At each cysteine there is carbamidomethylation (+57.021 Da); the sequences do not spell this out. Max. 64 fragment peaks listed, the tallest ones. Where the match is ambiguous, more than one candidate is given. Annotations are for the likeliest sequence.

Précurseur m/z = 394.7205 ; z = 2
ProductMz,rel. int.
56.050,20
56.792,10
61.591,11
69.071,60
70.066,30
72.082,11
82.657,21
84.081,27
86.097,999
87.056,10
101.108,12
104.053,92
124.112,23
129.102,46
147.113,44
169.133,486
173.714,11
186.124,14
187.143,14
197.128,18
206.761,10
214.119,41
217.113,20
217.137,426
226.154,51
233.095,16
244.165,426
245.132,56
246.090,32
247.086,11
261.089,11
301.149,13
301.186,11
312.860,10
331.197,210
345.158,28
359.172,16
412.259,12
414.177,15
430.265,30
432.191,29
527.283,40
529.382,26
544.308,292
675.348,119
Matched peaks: 86.097 = Imm-L/I; 244.165 = y2; 217.137 = a2; 544.308 = y5; 331.197 = y3; 675.348 = y6; 104.053 = Imm-M; 245.132 = b2; 226.154 = y2-H2O; 129.102 = y1-H2O; 147.113 = y1; 214.119 = int(NV); 527.283 = y5-NH3; 246.090 = int(MN); 70.066 = Imm-P; 430.265 = y4; 432.191 = int(MNVS); 345.158 = int(MNV); 84.081 = Imm-K-NH3; 359.172 = b3; 186.124 = int(NV-CO); 301.149 = int(NVS); 101.108 = Imm-K; 412.259 = y4-H2O; 72.082 = Imm-V; 87.056 = Imm-N
Assignment: IMNVSPK
Probability correct: 0.99
Monoisotopic mass: 787.4262 Da
Precursor mass error: +0.3 ppm
Bonds covered: 6 of 6
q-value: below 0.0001
Taxon: Bacillus atrophaeus

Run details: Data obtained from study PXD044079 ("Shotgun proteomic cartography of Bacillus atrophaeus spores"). Material from Bacillus atrophaeus ATCC 9372 was analysed. Conditions of this sample: strain: ATCC 9372; material: spores; extract: SDS-PAGE single band, trypsin digest. enzyme=trypsin. The peptides were measured on Q Exactive HF.